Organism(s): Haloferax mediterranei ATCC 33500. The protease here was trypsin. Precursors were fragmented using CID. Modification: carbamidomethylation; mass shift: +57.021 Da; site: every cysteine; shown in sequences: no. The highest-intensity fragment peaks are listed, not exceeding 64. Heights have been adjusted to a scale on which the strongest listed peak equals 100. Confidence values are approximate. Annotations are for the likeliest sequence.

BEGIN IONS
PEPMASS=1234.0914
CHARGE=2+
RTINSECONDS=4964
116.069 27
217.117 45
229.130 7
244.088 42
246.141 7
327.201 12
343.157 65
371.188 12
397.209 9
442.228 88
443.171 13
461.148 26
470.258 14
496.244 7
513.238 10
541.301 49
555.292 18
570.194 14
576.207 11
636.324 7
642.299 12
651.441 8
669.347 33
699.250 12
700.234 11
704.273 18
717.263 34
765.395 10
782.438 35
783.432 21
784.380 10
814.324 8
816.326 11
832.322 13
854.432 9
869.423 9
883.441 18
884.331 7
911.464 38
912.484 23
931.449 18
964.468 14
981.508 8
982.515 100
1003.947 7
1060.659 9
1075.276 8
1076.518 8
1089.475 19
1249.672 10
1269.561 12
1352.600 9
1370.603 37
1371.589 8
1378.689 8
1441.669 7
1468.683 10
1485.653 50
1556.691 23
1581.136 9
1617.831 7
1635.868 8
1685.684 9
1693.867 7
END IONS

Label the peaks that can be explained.
b9 (982.52), b4 (442.23), b3 (343.16), y15 (1485.65), b5 (541.30), y2 (217.12), b2 (244.09), b8 (911.46), y14-H2O (1370.60), b7 (782.44), b6 (669.35), y1 (116.07), DDET internal (461.15), y16 (1556.69), y11 (1089.48), y6 (704.27), VQIE internal (470.26), y8 (832.32), y4-H2O (443.17), QIE internal (371.19), QVV internal (327.20), y5 (576.21), b12 (1249.67), b7-NH3 (765.40), PGLE internal (397.21), y14-NH3 (1371.59), y8-H2O (814.32), b16 (1635.87), b13 (1378.69), b16-H2O (1617.83)

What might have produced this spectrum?
DQVVVQIEAPGLEGTVGAQDDETP
Reliability: almost certain, 99%

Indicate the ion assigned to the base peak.
The m/z 982.515 peak is b9, meaning the first 9 residues (DQVVVQIEA), charge 1+.

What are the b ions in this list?
b2, b3, b4, b5, b6, b7, b8, b9, b12, b13 and b16.